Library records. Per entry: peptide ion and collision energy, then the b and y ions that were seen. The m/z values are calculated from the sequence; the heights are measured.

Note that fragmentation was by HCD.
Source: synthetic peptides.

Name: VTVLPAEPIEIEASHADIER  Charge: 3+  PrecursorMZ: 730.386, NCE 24
(201.1234 m/z, 60) [b2] (300.1918 m/z, 140) [b3] (413.2758 m/z, 80) [b4] (417.2456 m/z, 10) [y3]
(740.3686 m/z, 130) [y6] (804.8969 m/z, 30) [y14^2] (827.4006 m/z, 10) [y7] (840.4154 m/z, 30) [y15^2]
(888.9418 m/z, 999) [y16^2] (898.4377 m/z, 10) [y8] (945.4838 m/z, 110) [y17^2] (995.0180 m/z, 50) [y18^2]
(1027.4803 m/z, 20) [y9] (1140.5643 m/z, 10) [y10] (1479.7438 m/z, 20) [y13]

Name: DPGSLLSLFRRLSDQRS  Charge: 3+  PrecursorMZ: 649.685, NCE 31
(390.2096 m/z, 999) [y3] (721.9094 m/z, 750) [b13^2] (779.4229 m/z, 583) [b14^2]

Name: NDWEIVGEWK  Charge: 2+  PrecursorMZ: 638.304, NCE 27
(147.1128 m/z, 80) [y1] (230.0771 m/z, 659) [b2] (333.1921 m/z, 370) [y2] (416.1565 m/z, 480) [b3]
(462.2347 m/z, 50) [y3] (519.2562 m/z, 689) [y4] (523.7689 m/z, 140) [y8^2] (545.1990 m/z, 370) [b4]
(581.2824 m/z, 20) [y9^2] (618.3246 m/z, 739) [y5] (658.2831 m/z, 150) [b5] (731.4086 m/z, 779) [y6]
(757.3515 m/z, 40) [b6] (814.3730 m/z, 10) [b7] (860.4512 m/z, 999) [y7] (943.4156 m/z, 10) [b8]
(1046.5305 m/z, 729) [y8] (1129.4949 m/z, 10) [b9] (1161.5575 m/z, 70) [y9]

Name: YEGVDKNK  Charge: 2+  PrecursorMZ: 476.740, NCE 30
(147.1128 m/z, 310) [y1] (261.1557 m/z, 150) [y2] (293.1132 m/z, 380) [b2] (330.6874 m/z, 90) [y6^2]
(350.1347 m/z, 100) [b3] (389.2507 m/z, 120) [y3] (395.2087 m/z, 40) [y7^2] (449.2031 m/z, 40) [b4]
(504.2776 m/z, 170) [y4] (564.2300 m/z, 40) [b5] (603.3461 m/z, 40) [y5] (660.3675 m/z, 999) [y6]
(692.3250 m/z, 30) [b6] (789.4101 m/z, 290) [y7]

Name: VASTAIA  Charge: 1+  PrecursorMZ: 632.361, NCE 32
(171.1128 m/z, 390) [b2] (203.1390 m/z, 230) [y2] (258.1448 m/z, 160) [b3] (274.1761 m/z, 50) [y3]
(359.1925 m/z, 230) [b4] (375.2238 m/z, 30) [y4] (430.2296 m/z, 999) [b5] (543.3137 m/z, 150) [b6]

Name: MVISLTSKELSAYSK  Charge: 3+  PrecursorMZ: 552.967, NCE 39
(147.1128 m/z, 819) [y1] (199.1077 m/z, 70) [y3^2] (231.1162 m/z, 809) [b2] (234.1448 m/z, 999) [y2]
(397.2082 m/z, 410) [y3] (468.2453 m/z, 300) [y4] (555.2773 m/z, 589) [y5] (557.2930 m/z, 220) [y10^2]
(657.3510 m/z, 140) [y12^2] (668.3614 m/z, 500) [y6] (713.8930 m/z, 90) [y13^2] (797.4039 m/z, 470) [y7]
(925.4989 m/z, 330) [y8] (1012.5309 m/z, 519) [y9] (1113.5786 m/z, 420) [y10] (1313.6947 m/z, 100) [y12]